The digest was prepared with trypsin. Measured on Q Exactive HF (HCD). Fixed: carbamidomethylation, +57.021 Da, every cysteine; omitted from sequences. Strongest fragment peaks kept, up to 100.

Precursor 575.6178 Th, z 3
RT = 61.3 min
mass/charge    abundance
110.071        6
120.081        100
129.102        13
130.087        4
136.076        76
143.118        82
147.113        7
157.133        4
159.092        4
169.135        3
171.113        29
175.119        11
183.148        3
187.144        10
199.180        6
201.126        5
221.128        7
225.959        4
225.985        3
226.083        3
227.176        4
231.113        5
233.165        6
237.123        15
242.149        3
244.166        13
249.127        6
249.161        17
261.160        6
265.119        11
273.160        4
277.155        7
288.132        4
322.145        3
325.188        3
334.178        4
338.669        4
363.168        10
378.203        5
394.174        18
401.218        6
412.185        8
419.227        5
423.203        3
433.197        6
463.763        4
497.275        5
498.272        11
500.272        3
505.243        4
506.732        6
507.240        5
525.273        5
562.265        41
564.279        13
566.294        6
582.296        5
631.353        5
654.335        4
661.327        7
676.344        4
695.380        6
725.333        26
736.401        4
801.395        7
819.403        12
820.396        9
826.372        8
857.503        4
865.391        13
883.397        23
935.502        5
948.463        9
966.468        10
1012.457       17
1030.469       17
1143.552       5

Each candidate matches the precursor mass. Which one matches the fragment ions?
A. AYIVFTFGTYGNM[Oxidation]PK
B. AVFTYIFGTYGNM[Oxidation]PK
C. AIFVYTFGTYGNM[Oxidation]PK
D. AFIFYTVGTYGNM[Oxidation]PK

AVFTYIFGTYGNM[Oxidation]PK, listed as B.

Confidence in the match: 99%
Matched peaks: 120.081 = Imm-F, 129.102 = y(1)-H2O, 130.087 = y(1)-NH3, 136.076 = Imm-Y, 143.118 = a(2), 147.113 = y(1), 171.113 = b(2), 233.165 = int(IF-CO), 237.123 = int(TY-CO), 244.166 = y(2), 249.161 = int(YI-CO), 261.160 = int(IF), 265.119 = int(TY), 277.155 = int(YI), 363.168 = y(6)²⁺, 378.203 = int(TYI), 394.174 = int(FTY-H2O), 401.218 = b(4)-H2O, 412.185 = int(FTY), 419.227 = b(4), 433.197 = y(8)-H2O²⁺, 505.243 = y(4), 506.732 = y(9)-H2O²⁺, 525.273 = int(FTYI), 562.265 = y(5), 564.279 = b(5)-H2O, 582.296 = b(5), 661.327 = y(6)-CH4SO, 695.380 = b(6), 725.333 = y(6), 819.403 = y(8)-CH4SO, 826.372 = y(7), 865.391 = y(8)-H2O, 883.397 = y(8), 966.468 = y(9)-CH4SO, 1012.457 = y(9)-H2O, 1030.469 = y(9), 1143.552 = y(10)